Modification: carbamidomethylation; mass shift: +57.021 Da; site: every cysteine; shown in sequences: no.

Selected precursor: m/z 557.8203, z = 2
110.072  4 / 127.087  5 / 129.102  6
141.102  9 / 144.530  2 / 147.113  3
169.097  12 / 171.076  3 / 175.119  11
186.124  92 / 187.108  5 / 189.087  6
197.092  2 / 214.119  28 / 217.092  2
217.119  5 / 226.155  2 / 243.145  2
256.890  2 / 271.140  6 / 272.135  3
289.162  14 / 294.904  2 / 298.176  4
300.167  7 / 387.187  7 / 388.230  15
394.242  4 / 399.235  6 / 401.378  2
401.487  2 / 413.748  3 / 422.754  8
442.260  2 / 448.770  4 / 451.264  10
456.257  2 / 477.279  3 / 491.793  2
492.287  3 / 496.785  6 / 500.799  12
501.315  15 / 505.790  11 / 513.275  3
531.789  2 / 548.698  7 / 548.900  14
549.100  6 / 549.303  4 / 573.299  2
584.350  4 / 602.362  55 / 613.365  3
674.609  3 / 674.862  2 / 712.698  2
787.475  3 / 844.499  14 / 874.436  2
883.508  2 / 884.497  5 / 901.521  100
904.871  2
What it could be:
* NVGK(gg)TLVNR (confident, 99%)
PTMs: a diglycine remnant of ubiquitin on K4 | Calculated monoisotopic mass: 1113.6255 Da | Precursor mass error: +0.5 ppm | Backbone bonds with an ion: 8 of 8 | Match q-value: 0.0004 | Protein match: Small ribosomal subunit protein eS1 (RPS1, A0A0F7SNW6) | Position in protein: 42-50 | Precursor neutral mass: 1113.626 Da | Order not fixed by the main ion series: none
Peaks accounted for: 901.52 (y7), 186.12 (a2), 602.36 (y5), 214.12 (b2), 501.32 (y4), 388.23 (y3), 289.16 (y2), 844.50 (y6), 500.80 (y8²⁺), 175.12 (y1), 451.26 (y7²⁺), 422.75 (y6²⁺), 300.17 (internal GK(gg)), 271.14 (b3), 399.24 (internal VGK(gg)), 884.50 (y7-NH3), 549.30 (prec-NH3²⁺), 584.35 (y5-H2O), 513.28 (b4), 492.29 (y8-NH3²⁺), 272.14 (y2-NH3), 197.09 (b2-NH3), 491.79 (y8-H2O²⁺), 442.26 (y7-H2O²⁺), 883.51 (y7-H2O), 243.15 (a3)

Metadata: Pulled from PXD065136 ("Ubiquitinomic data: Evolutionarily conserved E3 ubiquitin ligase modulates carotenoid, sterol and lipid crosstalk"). Biological source: Phaffia rhodozyma. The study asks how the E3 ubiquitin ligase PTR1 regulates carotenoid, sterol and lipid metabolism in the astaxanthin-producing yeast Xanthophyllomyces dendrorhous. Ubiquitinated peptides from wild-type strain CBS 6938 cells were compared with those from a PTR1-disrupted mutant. Sample details: strain: CBS 6938; genotype: wild type; material: cells; time: 12 h culture; extract: K-ε-GG ubiquitin remnant peptide enrichment. Digestion was done with trypsin. Fragment spectra were generated by HCD and measured on Q Exactive HF-X.